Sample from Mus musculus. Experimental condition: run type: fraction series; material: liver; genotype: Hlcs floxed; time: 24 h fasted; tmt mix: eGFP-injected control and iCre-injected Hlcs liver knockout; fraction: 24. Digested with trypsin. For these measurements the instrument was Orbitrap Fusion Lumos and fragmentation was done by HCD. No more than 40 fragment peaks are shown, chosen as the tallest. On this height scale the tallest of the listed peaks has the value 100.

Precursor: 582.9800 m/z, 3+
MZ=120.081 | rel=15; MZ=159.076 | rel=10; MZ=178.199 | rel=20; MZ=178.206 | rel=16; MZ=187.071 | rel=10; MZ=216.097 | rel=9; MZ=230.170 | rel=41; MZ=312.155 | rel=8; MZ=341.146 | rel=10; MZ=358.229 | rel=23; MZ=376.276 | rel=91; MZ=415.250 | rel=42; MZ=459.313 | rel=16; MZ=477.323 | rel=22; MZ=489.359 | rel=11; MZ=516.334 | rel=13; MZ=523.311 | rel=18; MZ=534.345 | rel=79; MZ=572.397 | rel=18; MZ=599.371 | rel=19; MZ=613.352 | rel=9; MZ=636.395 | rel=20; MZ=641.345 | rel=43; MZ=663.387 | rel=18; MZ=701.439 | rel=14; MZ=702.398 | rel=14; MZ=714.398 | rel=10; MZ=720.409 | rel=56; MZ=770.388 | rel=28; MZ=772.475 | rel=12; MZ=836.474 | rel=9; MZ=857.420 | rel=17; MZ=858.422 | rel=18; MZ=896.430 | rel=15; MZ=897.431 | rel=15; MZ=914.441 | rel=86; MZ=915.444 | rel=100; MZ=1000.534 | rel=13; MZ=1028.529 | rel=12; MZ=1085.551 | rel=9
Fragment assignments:
- y_1, 376.276
- y_2, 477.323
- y_3, 534.345
- y_4, 663.387
- y_5, 720.409
- b_1, 358.229
- b_2, 415.250
- b_4, 641.345
- b_5, 770.388
- b_6, 857.420
- b_7, 914.441
- y_2-H2O, 459.313
- y_3-H2O, 516.334
- y_5-H2O, 702.398
- b_7-H2O, 896.430
- a_4, 613.352
- internal GT, 159.076
- internal GE, 187.071
- tag ion, 230.170
- b_6 isotope, 858.422
- b_7-H2O isotope, 897.431
- b_7 isotope, 915.444
Putative IDs:
1. (+229.16)-QGPEESGLGEGTK(+229.16) | 0.99
Monoisotopic mass: 1745.9201 Da
Precursor mass error: -1.1 ppm
Explained intensity: 76%
Observed mass: 1745.918 Da